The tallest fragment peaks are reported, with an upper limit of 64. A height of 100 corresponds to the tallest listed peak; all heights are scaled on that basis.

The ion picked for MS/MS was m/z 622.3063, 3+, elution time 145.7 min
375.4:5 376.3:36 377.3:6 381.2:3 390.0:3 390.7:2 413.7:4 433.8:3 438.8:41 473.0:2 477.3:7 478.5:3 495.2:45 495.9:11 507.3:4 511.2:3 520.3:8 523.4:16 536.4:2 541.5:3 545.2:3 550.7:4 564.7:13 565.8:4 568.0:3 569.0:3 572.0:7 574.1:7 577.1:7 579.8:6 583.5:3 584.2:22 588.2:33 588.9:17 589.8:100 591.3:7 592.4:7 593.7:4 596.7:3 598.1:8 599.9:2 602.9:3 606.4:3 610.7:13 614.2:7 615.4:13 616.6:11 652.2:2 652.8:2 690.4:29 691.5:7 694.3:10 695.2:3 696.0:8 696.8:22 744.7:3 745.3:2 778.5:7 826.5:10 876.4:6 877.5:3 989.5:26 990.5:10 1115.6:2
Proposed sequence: [TMT6plex]-EQQPNYWS[Phospho]FK[TMT6plex] - confident, 99%
Modified residues: a TMT 6/10/11-plex tag on the N-terminus, phosphorylation on S8 and a TMT 6/10/11-plex tag on K10
Formula: C78[13C]8H124N17[15N]2O25P
Backbone bonds with an ion: 6 of 9
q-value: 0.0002
Protein match: SRC kinase signaling inhibitor 1 (Srcin1, A0A571BG39)
Precursor neutral mass: 1863.897 Da
Residues whose order the peaks leave open: E1-Q3, P4-N5
Fragment ions: 376.3 [y(1)] | 523.4 [y(2)] | 690.4 [y(3)] | 876.4 [y(4)] | 438.8 [y(4)++] | 520.3 [y(5)++] | 615.4 [b(3)] | 826.5 [b(5)] | 413.7 [b(5)++] | 989.5 [b(6)] | 495.2 [b(6)++] | 588.2 [b(7)++] | 592.4 [y(3)-H3PO4] | 778.5 [y(4)-H3PO4] | 696.8 [b(9)-H3PO4++] | 589.8 [precursor-H3PO4+++] | 377.3 [y(1) iso1] | 691.5 [y(3) iso1] | 877.5 [y(4) iso1] | 990.5 [b(6) iso1]

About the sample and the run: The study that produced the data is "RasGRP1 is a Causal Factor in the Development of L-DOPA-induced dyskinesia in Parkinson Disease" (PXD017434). Sampled organism(s): Mus musculus. The sample: material: striatum; treatment: L-DOPA; extract: phosphopeptide enrichment (Fe-NTA). Protease: trypsin. The fragmentation method was CID, and the measurements were made on Orbitrap Fusion. Low-resolution MS/MS; allow 0.5 m/z on fragment masses.